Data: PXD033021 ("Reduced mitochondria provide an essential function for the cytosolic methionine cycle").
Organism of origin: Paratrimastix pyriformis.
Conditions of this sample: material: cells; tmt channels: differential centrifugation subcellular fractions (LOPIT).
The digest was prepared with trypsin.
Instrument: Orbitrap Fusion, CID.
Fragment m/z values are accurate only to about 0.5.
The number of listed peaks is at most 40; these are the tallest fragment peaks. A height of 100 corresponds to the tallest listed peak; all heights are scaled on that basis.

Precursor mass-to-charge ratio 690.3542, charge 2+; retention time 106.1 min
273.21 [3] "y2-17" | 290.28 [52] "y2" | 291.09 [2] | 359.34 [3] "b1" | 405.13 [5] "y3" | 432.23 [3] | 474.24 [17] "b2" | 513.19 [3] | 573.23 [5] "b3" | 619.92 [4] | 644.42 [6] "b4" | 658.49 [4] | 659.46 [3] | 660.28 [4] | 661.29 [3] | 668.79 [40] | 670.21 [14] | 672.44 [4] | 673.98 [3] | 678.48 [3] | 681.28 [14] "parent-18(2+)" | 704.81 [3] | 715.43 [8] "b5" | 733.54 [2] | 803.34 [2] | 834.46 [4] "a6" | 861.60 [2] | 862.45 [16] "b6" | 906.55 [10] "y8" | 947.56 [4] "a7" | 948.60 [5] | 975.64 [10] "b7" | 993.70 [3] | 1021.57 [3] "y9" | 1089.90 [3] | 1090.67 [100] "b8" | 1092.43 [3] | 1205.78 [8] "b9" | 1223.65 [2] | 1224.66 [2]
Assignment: (+229.16)-EDVAAFLN(+0.98)DR
Conf.: 0.99
Precursor error: +0.5 ppm; Intensity explained: 69%; Bond coverage: 9 of 9; From protein: Alanine transaminase (PAPYR_3344, A0ABQ8UMD4); Position in protein: 123-132; Species: Paratrimastix pyriformis; Residues the ladder does not order: none